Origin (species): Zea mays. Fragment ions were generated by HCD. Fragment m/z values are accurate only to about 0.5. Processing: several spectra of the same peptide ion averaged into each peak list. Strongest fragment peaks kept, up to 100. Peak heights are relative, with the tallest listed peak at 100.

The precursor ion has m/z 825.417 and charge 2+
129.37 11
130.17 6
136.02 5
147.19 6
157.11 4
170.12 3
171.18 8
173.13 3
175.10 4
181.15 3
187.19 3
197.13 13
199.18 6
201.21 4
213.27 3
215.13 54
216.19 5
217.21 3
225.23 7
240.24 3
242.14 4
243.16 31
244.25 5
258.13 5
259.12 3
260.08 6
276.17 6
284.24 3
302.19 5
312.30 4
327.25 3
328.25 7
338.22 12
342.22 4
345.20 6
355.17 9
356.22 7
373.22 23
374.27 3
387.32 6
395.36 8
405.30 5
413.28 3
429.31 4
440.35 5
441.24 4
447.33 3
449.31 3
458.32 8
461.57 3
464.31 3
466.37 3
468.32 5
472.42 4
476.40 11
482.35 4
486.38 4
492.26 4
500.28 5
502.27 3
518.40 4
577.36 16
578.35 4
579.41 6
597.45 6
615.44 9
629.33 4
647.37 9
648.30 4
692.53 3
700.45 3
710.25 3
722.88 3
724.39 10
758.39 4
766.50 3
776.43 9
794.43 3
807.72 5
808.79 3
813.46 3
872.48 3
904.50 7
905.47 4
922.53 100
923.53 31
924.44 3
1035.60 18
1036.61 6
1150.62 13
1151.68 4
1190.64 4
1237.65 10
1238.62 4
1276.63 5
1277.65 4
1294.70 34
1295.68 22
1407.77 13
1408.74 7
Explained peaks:
147.19  y1
215.13  a2
225.23  b2-H2O
243.16  b2
276.17  y2
328.25  a3
338.22  b3-H2O
387.32  y3-H2O
395.36  b4-H2O
405.30  y3
413.28  b4
458.32  y4-H2O
472.42  a5
476.40  y4
482.35  b5-H2O
500.28  b5
577.36  y5
578.35  y5 13C
615.44  b6
700.45  a7
724.39  y6
904.50  y8-H2O
922.53  y8
923.53  y8 13C
1035.60  y9
1036.61  y9 13C
1150.62  y10
1151.68  y10 13C
1237.65  y11
1238.62  y11 13C
1276.63  y12-H2O
1294.70  y12
1295.68  y12 13C
1407.77  y13
1408.74  y13 13C
ID: EILGSDLPTFTAEEK
P(correct): 99%
Could also be: -
Modifications: none | Chemical formula: C73H116N16O27 | Theoretical neutral mass: 1648.8196 Da | Cleavages seen: 12 of 14 | Order taken from the database: E1-I2, P8-T9